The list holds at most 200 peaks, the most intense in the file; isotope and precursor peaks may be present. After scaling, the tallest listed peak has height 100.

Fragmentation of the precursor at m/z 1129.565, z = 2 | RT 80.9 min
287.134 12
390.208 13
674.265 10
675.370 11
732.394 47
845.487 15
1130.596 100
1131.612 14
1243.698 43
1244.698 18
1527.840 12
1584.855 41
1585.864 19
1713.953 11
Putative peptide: TGQEEEGGGGLLGDIIGTALGTGR
Confidence: highly likely
Runners-up: -
Chemical formula: C93H156N28O37; Calculated monoisotopic mass: 2257.1186 Da; Explained intensity: 66%; Order not fixed by the main ion series: T1-Q3, G8-L11, L12-I15, T18-L20, G21-R24
Annotation: 732.394 = y8+, 1243.698 = y13+, 1584.855 = y18+, 1585.864 = y18+ M+1, 1244.698 = y13+ M+1, 845.487 = y9+, 390.208 = y4+, 1527.840 = y17+, 287.134 = b3+, 675.370 = y7+, 674.265 = b6+

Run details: Species of origin: Brucella abortus. Conditions of this sample: strain: 104-M; material: cells. Digest: trypsin. Spectrometer: Q Exactive.